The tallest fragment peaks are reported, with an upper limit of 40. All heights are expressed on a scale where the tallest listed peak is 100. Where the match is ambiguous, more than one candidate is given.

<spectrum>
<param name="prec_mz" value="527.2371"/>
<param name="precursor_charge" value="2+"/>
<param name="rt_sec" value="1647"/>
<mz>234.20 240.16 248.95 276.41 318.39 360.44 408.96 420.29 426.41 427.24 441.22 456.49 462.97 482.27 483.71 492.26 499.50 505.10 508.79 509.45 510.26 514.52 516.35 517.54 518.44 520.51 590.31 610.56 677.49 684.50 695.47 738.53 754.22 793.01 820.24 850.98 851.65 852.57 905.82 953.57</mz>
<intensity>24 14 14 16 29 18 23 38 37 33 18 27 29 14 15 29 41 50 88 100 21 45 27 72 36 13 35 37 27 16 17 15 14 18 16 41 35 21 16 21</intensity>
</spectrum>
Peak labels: y2+ +SK 234.20, y3+ +W 420.29, y5+ +GL 590.31, y6+ +S 677.49, y7+ +C[+71.0371] 851.65, y7++ 426.41, y8++ +D 483.71, b7+ 820.24, y4-NH3+ 516.35, y7+ isotope 852.57
Sequence: SDC[+71.0371]SGLWSK, probability 90%
Modifications: propionamide on C3 | Explained intensity: 23% | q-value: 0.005 | Observed mass: 1052.460 Da

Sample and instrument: organism=Verticillium longisporum. Sample conditions: strain: Vl43; material: culture supernatant (exoproteome); medium: simulated xylem medium; time: 4 days in test medium after 4 days pre-culture. The digestion used trypsin. The peptide ions were fragmented by CID; the mass spectrometer was LTQ Orbitrap Velos. The fragment scans are low resolution (about ±0.5 m/z).